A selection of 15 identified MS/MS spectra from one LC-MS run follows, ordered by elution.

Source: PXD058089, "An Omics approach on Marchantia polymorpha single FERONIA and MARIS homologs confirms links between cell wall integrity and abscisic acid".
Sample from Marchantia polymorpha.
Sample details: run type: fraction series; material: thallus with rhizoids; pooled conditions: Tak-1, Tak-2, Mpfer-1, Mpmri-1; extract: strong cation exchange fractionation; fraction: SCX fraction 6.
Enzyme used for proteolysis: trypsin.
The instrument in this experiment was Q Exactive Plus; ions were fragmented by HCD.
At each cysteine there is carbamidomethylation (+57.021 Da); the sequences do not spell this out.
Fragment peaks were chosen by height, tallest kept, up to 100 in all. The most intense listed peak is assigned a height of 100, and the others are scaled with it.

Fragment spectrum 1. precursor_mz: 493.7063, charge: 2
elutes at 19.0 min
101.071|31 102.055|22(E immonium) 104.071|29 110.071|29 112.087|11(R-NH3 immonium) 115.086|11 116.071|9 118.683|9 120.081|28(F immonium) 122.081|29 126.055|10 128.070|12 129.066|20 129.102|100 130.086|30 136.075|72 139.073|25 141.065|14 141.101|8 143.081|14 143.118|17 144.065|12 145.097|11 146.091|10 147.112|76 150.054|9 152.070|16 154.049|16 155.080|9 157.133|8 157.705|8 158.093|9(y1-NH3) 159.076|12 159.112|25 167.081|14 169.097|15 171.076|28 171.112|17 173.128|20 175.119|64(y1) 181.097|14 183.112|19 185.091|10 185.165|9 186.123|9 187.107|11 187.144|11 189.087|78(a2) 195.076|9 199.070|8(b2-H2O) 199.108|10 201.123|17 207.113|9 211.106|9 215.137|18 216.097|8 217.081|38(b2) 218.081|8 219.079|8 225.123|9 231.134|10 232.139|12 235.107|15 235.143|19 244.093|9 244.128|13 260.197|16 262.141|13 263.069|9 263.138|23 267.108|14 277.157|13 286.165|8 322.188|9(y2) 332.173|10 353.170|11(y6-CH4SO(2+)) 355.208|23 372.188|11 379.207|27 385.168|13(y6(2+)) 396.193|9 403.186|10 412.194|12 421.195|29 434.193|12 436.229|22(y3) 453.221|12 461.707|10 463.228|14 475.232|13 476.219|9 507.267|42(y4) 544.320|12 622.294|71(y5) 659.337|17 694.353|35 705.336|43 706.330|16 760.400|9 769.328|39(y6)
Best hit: SEM(+15.99)DANFR via the M+1 peak
Estimated confidence: 0.99
Mods: oxidation on M3
Chemical formula: C39H60N12O16S
Monoisotopic mass: 984.3971 Da
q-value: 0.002
Protein: Myb-like domain-containing protein (AXG93_1163s1120, A0A176VWE5)
Location: 184-191
Residues the ladder does not order: S1-E2

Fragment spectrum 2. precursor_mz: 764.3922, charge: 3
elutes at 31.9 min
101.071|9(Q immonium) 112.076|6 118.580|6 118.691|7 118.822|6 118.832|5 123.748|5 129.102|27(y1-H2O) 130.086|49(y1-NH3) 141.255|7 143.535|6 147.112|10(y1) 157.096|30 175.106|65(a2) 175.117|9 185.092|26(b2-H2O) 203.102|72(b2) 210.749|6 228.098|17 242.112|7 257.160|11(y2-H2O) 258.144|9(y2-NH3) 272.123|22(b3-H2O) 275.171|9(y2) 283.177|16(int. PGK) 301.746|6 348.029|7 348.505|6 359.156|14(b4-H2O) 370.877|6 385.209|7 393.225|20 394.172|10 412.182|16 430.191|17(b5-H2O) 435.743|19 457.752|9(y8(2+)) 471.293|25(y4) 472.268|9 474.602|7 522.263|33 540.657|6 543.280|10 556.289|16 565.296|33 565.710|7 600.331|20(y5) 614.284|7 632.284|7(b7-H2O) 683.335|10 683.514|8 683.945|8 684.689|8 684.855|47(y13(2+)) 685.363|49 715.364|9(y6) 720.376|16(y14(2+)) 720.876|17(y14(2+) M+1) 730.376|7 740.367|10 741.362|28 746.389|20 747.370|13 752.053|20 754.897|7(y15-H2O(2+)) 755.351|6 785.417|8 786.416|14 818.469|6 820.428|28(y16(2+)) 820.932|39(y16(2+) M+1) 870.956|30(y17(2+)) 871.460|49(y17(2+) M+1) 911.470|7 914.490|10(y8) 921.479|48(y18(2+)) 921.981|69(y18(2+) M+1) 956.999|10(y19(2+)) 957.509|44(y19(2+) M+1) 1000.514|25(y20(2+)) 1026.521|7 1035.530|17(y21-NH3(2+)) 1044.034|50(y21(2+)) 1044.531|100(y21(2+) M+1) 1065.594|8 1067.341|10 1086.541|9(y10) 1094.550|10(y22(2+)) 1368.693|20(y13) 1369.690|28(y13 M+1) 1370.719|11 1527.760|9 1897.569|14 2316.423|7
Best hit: TTSSATTISAPGKGDAKDEPVQK via the M+2 peak
Estimated confidence: 0.99
Mods: none
Chemical formula: C95H161N27O38
Monoisotopic mass: 2288.1496 Da
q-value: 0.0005
Protein: C2H2-type domain-containing protein (AXG93_2294s1380, A0A176WEI8)
Location: 277-299
Residues the ladder does not order: I8-S9, P11-K13, G14-D15, A16-K17, P20-V21

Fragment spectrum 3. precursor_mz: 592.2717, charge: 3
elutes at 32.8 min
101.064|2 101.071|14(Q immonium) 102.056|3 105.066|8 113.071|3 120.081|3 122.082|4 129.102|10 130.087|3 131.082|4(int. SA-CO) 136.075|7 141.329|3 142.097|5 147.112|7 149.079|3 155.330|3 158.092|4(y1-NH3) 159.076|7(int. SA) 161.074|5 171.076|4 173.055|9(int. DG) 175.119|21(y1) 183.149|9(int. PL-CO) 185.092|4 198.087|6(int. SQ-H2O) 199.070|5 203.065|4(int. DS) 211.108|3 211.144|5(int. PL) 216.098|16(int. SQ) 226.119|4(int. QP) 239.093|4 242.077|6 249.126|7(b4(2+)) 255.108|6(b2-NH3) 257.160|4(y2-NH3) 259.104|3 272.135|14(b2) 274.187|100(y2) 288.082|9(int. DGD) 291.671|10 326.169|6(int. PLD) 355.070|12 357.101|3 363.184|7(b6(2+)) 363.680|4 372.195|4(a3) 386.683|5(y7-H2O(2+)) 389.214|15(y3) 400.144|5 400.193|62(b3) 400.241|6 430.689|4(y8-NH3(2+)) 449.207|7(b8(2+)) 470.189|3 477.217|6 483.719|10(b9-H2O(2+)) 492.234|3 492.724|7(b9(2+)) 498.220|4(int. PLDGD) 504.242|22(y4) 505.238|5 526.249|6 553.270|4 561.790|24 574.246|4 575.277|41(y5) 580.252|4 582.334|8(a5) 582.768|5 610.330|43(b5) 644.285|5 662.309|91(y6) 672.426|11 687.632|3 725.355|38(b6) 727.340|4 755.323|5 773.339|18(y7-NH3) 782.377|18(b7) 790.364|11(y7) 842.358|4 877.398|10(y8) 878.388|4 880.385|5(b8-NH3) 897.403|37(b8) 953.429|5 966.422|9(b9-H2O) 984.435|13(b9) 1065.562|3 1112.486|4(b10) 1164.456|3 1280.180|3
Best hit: DRQPLDGDSQSADDVR via the M+1 peak
Estimated confidence: 0.99
Mods: none
Chemical formula: C69H112N24O31
Monoisotopic mass: 1772.7925 Da
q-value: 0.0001
Residues the ladder does not order: D1-R2

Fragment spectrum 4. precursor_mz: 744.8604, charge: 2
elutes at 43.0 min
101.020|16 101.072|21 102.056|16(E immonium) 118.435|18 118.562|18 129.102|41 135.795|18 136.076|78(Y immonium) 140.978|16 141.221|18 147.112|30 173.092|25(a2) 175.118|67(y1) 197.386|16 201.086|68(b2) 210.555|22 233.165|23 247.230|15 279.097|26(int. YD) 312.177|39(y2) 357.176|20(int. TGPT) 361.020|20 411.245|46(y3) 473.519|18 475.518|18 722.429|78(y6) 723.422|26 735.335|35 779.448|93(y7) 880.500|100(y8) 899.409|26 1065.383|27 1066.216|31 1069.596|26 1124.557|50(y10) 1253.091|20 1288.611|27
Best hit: AEYDETGPTIVHR via the M+1 peak
Estimated confidence: 0.99
Mods: none
Chemical formula: C64H98N18O23
Monoisotopic mass: 1486.7052 Da
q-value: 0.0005
Protein: Actin-related protein 7 (Mp_5g20820, A0AAF6BKI7)
Location: 350-362
Residues the ladder does not order: A1-E2, D4-E5, P8-I10

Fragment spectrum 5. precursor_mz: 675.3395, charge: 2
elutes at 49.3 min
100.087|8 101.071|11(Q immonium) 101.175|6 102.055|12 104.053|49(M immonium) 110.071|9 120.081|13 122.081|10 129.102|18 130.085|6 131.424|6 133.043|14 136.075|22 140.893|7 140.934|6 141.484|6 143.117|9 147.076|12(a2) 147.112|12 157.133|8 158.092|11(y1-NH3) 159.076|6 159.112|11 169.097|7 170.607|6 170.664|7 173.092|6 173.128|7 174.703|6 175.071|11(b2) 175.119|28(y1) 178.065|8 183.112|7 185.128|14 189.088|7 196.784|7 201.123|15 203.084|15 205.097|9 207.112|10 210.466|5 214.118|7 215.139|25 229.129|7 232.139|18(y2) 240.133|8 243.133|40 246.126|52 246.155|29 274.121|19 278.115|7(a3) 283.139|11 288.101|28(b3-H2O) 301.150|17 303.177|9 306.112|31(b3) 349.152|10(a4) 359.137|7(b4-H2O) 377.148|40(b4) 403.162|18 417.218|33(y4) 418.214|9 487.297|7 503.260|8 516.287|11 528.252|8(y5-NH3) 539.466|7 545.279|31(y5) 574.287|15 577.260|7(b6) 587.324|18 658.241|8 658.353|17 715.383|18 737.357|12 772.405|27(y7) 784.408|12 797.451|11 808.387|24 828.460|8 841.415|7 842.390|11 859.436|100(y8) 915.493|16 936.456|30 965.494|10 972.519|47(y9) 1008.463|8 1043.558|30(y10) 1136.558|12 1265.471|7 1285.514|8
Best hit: SSMALSNLQGQGR via the M+1 peak
Estimated confidence: 0.99
Mods: none
Chemical formula: C53H93N19O20S
Monoisotopic mass: 1347.6565 Da
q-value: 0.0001
Protein: Lunapark zinc ribbon domain-containing protein (AXG93_3217s1540, A0A176VWK3)
Location: 254-266
Residues the ladder does not order: N7-L8, G10-Q11

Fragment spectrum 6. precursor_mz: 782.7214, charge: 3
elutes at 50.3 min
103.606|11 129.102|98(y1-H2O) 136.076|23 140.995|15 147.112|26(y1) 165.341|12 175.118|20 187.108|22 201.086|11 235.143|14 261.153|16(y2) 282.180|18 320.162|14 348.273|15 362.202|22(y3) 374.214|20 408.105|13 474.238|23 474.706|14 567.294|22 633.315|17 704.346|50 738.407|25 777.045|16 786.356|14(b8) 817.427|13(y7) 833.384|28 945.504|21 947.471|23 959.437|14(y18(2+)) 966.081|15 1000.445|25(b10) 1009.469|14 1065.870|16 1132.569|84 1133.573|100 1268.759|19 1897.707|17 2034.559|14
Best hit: KAEVADGDVDKEGDVDVQITNK via the M+1 peak
Estimated confidence: 0.90
Mods: none
Chemical formula: C97H161N27O40
Monoisotopic mass: 2344.1394 Da
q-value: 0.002
Protein: SEC7 domain-containing protein (AXG93_2637s1050, A0A176VEI4)
Location: 489-510
Residues the ladder does not order: K1-V4, A5-D8, V9-D10, K11-V15, D16-I19

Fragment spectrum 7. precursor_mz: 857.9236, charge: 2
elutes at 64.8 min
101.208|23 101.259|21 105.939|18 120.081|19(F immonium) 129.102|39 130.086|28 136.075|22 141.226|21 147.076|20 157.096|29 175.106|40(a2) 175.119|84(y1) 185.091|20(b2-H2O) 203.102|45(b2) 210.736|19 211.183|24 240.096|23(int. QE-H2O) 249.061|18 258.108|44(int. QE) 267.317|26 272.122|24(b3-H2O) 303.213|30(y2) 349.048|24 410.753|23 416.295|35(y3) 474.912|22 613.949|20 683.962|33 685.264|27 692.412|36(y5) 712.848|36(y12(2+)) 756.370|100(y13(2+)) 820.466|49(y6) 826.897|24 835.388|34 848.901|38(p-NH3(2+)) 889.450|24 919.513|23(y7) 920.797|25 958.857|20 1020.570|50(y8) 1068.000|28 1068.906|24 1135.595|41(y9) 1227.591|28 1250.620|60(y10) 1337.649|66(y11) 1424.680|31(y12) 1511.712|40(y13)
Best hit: TTSSSDDTVQEFLKR via the M+1 peak
Estimated confidence: 0.99
Mods: none
Chemical formula: C71H116N20O29
Monoisotopic mass: 1712.8217 Da
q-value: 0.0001
Protein: Uncharacterized protein (AXG93_1130s1460, A0A176VHK2)
Location: 102-116
Residues the ladder does not order: E11-F12

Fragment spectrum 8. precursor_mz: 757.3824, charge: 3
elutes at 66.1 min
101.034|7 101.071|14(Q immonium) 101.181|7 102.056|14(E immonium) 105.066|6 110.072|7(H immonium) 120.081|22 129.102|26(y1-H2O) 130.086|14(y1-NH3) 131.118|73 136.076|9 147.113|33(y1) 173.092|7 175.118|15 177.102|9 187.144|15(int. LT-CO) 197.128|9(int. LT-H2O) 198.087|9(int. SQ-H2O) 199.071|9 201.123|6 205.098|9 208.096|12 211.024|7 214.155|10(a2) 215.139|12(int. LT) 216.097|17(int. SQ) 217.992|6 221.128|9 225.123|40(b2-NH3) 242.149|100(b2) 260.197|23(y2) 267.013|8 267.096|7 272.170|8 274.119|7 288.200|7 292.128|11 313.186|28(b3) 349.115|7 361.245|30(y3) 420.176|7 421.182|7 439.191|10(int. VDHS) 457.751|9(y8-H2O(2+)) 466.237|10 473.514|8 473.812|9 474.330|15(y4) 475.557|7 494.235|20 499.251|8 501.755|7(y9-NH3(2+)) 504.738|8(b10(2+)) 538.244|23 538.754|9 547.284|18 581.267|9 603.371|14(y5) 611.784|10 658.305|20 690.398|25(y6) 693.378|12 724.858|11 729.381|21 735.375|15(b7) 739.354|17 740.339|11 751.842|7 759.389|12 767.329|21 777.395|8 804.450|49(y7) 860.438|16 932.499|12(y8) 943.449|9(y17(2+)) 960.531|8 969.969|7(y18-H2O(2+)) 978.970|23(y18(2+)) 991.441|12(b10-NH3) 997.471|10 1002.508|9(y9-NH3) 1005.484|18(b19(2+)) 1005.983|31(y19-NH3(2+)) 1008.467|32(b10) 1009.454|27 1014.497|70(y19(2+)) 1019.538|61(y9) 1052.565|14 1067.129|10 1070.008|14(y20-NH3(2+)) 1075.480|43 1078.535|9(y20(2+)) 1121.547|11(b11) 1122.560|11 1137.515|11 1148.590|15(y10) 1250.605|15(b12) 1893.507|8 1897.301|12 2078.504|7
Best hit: LQAAVDHSADLESQNSELTLK via the M+1 peak
Estimated confidence: 0.99
Mods: none
Chemical formula: C95H157N27O37
Monoisotopic mass: 2268.1234 Da
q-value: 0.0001
Residues the ladder does not order: V5-H7, S8-D10

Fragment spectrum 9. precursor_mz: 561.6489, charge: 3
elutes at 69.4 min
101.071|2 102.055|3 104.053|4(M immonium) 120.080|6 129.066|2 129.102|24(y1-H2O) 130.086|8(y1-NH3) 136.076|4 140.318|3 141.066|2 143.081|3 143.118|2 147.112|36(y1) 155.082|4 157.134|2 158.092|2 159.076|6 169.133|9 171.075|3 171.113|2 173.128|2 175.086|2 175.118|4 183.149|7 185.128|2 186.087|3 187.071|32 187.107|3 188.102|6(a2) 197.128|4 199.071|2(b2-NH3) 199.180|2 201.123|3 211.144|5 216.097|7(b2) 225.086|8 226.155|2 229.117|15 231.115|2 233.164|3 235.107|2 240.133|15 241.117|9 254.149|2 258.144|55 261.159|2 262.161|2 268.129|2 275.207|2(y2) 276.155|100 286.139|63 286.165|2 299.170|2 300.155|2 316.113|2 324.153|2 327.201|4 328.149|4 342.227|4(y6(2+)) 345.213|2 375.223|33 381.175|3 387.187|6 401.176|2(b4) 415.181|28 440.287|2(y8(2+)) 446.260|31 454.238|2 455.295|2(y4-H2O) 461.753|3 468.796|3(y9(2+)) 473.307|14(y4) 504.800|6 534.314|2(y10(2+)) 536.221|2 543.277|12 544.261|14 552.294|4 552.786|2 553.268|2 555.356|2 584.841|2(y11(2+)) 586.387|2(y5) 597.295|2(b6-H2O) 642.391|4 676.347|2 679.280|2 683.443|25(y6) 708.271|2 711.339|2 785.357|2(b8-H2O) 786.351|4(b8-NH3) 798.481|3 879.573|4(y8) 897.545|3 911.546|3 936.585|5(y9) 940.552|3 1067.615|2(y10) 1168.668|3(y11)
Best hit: NTNALTMGPVPLPTKK via the M+1 peak
Estimated confidence: 0.99
Mods: none
Chemical formula: C74H128N20O22S
Monoisotopic mass: 1680.9233 Da
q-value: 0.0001
Protein: Small ribosomal subunit protein uS10c (AXG93_2550s1090, A0A176VN72)
Location: 114-129
Residues the ladder does not order: N1-T2, N3-A4, P9-V10, P13-T14

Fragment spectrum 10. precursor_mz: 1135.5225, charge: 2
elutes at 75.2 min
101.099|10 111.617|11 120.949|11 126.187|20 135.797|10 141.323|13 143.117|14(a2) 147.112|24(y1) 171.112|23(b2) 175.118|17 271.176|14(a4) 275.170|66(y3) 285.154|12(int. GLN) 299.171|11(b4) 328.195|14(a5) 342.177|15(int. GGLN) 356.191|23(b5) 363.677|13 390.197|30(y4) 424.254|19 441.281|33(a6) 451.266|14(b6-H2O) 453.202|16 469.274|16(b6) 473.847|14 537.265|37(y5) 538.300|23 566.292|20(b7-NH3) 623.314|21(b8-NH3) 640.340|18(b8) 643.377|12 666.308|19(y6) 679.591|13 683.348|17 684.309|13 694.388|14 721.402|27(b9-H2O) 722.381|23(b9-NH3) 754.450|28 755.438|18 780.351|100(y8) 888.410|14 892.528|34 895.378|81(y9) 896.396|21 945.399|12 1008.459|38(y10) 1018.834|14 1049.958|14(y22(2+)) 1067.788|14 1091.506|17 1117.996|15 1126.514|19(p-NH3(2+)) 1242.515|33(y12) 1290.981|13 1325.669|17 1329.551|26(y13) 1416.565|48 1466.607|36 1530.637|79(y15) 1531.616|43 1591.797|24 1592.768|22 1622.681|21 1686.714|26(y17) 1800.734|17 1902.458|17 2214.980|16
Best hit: GLAGGLNGVNSSSM(+15.99)IDGGEFDGAK via the M+1 peak
Estimated confidence: 0.99
Mods: oxidation on M14
Chemical formula: C93H149N27O37S
Monoisotopic mass: 2268.0328 Da
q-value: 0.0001
Protein: NADPH-protochlorophyllide oxidoreductase (AXG93_3825s1070, A0A176W842)
Location: 252-275
Residues the ladder does not order: G1-L2, A3-G4, N10-S11, S13-M14, G22-A23

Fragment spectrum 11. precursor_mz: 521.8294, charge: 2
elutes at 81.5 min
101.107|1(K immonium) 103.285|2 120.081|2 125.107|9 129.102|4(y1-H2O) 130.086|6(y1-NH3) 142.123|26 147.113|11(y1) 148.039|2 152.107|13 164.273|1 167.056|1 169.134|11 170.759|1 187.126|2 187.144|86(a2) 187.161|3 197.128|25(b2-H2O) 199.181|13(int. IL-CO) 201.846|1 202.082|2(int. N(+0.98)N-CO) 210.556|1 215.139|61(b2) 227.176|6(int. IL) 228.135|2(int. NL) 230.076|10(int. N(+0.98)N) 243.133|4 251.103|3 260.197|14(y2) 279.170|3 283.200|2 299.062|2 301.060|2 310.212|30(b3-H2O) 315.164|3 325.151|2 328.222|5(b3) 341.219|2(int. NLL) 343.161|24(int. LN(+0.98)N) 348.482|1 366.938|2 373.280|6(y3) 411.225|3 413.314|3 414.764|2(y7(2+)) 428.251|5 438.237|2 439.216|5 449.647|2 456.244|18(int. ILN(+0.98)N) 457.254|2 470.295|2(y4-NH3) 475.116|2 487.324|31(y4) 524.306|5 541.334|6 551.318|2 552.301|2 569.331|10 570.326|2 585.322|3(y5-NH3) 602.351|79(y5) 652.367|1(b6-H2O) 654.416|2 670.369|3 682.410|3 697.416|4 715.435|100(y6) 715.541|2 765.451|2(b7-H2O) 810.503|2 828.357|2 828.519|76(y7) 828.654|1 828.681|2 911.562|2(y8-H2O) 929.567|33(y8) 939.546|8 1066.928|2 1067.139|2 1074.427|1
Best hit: LTILN(+0.98)NLLK
Estimated confidence: 0.98
Mods: deamidation on N5
Chemical formula: C48H87N11O14
Monoisotopic mass: 1041.6434 Da
Error: +0.8 ppm
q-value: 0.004
Residues the ladder does not order: none

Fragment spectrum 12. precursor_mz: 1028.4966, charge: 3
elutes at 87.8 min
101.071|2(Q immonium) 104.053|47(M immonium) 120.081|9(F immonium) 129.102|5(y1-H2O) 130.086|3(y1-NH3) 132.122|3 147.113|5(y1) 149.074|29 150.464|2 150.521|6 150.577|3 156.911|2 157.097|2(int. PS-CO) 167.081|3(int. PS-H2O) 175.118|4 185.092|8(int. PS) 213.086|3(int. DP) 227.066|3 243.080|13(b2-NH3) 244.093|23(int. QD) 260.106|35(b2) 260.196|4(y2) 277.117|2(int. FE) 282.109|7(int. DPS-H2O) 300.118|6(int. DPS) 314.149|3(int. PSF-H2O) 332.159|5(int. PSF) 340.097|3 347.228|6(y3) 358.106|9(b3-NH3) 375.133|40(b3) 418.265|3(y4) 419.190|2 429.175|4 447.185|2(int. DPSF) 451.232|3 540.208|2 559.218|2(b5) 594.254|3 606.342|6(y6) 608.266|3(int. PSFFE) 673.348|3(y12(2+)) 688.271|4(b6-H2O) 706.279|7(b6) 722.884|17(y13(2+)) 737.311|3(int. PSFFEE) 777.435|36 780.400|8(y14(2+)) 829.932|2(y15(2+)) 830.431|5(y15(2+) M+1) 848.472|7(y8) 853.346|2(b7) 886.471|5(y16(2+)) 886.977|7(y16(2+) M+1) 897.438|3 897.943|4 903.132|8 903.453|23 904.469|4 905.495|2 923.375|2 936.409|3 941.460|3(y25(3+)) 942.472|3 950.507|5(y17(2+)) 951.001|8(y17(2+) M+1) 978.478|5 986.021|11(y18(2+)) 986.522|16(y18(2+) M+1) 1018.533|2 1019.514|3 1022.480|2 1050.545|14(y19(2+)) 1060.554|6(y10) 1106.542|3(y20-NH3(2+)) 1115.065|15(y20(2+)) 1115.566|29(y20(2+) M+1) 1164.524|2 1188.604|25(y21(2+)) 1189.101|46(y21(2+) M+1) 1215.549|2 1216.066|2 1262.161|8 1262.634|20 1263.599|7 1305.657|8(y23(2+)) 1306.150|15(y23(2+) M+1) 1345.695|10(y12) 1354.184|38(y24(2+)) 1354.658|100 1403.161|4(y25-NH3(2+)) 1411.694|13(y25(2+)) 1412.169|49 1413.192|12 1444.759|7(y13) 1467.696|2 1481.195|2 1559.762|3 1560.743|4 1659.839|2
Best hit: MQDPSFFEEAQLVDVREPDEISTASIK via the M+2 peak
Estimated confidence: 0.99
Mods: none
Chemical formula: C134H209N33O48S
Monoisotopic mass: 3080.4648 Da
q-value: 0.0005
Residues the ladder does not order: M1-Q2, R16-E17, P18-D19, E20-I21, S22-T23

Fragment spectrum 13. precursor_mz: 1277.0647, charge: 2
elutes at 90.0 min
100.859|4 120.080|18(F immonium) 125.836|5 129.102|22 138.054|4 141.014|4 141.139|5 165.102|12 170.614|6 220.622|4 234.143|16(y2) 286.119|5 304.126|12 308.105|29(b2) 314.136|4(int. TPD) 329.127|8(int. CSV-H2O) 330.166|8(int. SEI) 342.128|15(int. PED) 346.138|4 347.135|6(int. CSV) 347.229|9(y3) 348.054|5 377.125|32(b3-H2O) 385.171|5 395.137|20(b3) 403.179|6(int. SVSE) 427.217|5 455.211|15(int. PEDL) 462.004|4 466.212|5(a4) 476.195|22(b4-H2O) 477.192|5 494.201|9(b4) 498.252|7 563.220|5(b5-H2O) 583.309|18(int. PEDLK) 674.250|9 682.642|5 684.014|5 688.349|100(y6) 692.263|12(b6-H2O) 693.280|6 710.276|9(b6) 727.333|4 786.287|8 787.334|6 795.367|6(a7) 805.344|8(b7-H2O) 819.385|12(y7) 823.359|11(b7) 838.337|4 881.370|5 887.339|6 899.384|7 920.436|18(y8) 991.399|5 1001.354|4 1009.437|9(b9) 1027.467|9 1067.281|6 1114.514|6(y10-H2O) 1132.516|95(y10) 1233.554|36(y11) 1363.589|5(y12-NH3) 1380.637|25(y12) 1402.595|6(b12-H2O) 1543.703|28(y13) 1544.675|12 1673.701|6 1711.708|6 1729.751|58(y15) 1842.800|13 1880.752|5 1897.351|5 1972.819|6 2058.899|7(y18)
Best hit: FCSVSEIGEYFTPDTMPEDLKS via the M+1 peak
Estimated confidence: 0.99
Mods: only the fixed ones
Chemical formula: C112H166N24O40S2
Monoisotopic mass: 2551.1135 Da
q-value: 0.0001
Protein: CRAL-TRIO domain-containing protein (Mp_4g01620, A0AAF6B585)
Location: 276-297
Residues the ladder does not order: F1-C2, S5-E6, G8-E9, P13-D14, P17-D19, K21-S22

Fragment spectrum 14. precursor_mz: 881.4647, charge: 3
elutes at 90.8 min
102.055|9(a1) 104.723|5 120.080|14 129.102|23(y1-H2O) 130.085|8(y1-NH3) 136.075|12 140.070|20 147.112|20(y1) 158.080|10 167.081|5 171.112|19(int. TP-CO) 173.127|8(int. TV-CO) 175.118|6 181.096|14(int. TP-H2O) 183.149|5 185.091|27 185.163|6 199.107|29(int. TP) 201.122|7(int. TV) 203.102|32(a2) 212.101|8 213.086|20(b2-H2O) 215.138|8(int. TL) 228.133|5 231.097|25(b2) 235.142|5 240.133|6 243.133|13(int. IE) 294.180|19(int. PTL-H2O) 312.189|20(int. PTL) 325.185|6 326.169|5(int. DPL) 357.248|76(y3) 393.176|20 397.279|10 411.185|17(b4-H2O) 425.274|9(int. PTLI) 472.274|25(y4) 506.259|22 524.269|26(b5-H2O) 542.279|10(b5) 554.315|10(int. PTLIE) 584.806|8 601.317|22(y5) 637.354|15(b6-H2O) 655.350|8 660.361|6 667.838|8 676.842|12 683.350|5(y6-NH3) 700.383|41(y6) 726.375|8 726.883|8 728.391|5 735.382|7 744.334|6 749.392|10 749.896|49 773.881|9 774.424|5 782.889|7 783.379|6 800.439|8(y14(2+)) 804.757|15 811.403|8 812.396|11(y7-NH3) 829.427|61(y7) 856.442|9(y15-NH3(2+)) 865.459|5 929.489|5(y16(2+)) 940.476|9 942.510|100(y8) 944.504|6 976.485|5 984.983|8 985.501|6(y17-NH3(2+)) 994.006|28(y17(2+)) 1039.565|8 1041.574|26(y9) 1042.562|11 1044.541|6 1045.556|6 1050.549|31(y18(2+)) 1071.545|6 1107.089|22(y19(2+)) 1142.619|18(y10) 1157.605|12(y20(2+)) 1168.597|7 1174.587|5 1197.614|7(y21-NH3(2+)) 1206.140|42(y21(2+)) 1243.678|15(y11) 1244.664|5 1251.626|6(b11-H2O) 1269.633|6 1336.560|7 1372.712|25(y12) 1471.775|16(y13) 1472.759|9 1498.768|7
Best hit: ETPTLIEEEKVETTVLEVEDPLK via the M+1 peak
Estimated confidence: 0.99
Mods: none
Chemical formula: C116H193N25O44
Monoisotopic mass: 2640.3633 Da
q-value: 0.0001
Protein: MBD domain-containing protein (AXG93_3102s1610, A0A176W8J5)
Location: 258-280
Residues the ladder does not order: E1-T2, P21-L22

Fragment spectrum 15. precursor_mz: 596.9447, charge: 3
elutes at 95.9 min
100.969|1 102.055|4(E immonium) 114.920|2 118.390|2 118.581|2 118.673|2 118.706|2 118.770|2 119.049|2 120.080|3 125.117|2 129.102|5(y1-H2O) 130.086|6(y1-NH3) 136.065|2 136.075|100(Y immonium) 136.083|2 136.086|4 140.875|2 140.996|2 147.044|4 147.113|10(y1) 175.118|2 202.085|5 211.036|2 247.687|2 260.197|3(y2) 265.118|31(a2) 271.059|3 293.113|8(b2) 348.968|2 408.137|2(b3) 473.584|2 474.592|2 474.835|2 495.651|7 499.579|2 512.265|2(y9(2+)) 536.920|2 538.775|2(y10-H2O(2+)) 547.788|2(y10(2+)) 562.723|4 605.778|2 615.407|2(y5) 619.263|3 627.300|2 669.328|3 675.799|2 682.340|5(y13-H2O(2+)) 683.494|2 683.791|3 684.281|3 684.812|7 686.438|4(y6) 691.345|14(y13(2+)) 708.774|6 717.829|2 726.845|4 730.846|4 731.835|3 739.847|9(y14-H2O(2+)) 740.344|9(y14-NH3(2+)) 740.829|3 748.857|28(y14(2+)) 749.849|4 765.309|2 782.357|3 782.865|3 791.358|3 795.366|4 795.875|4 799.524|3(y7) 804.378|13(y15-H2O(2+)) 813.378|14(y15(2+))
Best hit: YEDGETAADLALELLK and a calcium ion in place of two protons (+37.947 Da), position not fixed by the fragments
Estimated confidence: 0.90
Protein: Ribonuclease (AXG93_1027s1120, A0A176W327)
Location: 314-329